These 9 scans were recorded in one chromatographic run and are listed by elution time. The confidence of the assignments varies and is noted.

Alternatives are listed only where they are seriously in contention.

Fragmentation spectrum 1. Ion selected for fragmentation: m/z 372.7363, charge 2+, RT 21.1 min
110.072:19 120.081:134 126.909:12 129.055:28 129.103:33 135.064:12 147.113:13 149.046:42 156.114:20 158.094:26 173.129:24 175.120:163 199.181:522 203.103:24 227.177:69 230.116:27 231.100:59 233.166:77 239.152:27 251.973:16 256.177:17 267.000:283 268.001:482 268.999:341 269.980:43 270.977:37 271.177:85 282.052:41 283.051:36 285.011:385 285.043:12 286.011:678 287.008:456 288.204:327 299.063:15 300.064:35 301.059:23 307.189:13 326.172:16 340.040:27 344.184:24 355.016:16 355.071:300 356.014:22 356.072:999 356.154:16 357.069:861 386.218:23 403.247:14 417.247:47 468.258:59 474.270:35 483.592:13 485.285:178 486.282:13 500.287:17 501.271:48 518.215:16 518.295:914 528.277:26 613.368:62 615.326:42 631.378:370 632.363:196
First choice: no reliable match

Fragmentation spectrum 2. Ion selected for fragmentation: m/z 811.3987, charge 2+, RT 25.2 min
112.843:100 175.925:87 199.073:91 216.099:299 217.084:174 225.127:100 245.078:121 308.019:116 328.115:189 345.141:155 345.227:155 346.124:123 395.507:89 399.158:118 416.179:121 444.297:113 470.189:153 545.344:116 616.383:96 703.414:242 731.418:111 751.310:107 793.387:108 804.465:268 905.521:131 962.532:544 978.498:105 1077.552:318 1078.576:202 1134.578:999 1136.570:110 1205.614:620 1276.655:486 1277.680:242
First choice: DTENM[+15.9949]KNQKLQEK, probability 0.30
Assigned peaks: y10 1276.655; b2 217.084; b3 346.124; b2-H2O 199.073; b3-H2O 328.115

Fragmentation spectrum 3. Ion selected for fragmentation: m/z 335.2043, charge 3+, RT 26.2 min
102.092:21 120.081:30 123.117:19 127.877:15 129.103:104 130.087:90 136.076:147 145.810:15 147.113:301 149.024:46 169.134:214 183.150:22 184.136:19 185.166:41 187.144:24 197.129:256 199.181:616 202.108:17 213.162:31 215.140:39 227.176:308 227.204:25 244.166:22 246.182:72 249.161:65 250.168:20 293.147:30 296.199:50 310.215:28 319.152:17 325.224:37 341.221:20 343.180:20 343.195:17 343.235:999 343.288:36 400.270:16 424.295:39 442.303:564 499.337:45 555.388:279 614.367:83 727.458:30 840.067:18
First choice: not identified

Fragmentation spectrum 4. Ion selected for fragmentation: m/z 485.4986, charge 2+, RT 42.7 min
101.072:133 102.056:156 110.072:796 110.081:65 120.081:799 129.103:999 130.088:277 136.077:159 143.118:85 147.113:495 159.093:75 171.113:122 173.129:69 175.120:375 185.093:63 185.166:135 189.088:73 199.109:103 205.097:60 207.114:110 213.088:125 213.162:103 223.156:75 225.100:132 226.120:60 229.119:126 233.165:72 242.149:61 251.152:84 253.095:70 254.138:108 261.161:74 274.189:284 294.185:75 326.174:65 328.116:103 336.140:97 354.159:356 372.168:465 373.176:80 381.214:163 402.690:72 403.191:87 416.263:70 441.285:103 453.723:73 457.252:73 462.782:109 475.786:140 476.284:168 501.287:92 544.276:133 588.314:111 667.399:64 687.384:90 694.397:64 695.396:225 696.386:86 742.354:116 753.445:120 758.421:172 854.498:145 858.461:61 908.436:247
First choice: not identified

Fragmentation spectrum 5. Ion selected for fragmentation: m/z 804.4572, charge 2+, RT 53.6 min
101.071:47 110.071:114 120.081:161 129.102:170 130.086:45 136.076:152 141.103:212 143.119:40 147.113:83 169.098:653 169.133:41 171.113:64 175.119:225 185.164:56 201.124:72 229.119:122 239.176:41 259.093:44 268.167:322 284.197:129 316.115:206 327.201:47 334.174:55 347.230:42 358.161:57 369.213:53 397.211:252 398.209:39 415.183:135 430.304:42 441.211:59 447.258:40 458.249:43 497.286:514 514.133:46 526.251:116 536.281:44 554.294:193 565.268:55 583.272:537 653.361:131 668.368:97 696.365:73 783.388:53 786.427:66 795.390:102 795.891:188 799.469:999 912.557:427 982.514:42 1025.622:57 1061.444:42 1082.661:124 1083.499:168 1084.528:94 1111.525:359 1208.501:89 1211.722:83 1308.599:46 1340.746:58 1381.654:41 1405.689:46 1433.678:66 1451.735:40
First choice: no reliable match

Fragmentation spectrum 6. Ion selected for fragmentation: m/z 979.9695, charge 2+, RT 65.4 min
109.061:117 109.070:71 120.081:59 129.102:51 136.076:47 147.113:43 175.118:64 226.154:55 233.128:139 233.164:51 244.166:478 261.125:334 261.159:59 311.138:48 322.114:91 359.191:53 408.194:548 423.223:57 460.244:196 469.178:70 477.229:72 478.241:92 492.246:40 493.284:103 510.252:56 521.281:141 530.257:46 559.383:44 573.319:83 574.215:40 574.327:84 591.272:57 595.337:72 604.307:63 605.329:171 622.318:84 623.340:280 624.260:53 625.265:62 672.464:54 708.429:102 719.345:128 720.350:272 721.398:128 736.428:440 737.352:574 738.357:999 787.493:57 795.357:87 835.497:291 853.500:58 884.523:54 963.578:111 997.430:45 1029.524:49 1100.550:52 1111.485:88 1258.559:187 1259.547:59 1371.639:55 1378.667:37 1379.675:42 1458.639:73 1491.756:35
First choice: unidentified

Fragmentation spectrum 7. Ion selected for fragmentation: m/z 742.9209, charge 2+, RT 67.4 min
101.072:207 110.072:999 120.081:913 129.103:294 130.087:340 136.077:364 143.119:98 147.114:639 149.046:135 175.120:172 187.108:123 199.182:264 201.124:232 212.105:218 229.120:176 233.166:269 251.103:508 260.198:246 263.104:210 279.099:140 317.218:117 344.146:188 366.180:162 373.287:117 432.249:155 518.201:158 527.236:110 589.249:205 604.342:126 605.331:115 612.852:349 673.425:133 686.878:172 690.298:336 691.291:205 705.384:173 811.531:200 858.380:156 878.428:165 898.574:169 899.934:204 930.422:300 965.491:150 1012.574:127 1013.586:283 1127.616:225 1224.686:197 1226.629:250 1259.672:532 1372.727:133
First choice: FIPNDSPDLLILK, probability 0.90
Bonds covered: 8 of 12
Species: Saccharomyces cerevisiae
Assigned peaks: y1 147.114; y2 260.198; y3 373.287; y7 811.531; y8 898.574; y9 1013.586; y10 1127.616; y11 1224.686; y11 2+ 612.852; y1-H2O 129.103; y1-NH3 130.087; y11-NH3 2+ 604.342; a2 233.166; immonium F 120.081

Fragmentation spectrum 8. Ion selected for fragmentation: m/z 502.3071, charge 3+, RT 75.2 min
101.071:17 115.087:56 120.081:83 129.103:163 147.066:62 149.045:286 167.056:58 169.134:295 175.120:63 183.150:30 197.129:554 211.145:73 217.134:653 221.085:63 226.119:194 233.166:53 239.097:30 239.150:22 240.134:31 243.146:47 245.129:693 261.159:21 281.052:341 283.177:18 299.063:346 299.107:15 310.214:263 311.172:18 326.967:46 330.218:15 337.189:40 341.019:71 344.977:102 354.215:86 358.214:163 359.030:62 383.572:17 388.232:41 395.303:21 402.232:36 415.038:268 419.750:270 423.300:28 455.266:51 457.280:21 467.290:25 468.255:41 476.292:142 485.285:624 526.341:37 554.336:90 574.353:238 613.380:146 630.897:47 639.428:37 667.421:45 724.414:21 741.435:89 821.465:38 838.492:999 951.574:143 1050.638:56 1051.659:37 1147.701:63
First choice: not identified

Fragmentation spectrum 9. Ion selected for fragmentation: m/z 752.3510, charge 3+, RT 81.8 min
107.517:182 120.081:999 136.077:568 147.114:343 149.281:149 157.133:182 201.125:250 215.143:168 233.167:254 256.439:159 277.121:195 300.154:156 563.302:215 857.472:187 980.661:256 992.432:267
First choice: no reliable match

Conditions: Sample: Saccharomyces cerevisiae. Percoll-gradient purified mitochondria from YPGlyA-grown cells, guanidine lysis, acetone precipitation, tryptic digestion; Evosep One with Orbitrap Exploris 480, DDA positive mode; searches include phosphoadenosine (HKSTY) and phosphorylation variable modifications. The sample: material: mitochondria; genotype: wild type; method: Orbitrap Exploris 480, DDA positive mode. The digestion used trypsin. Fragmentation type: HCD.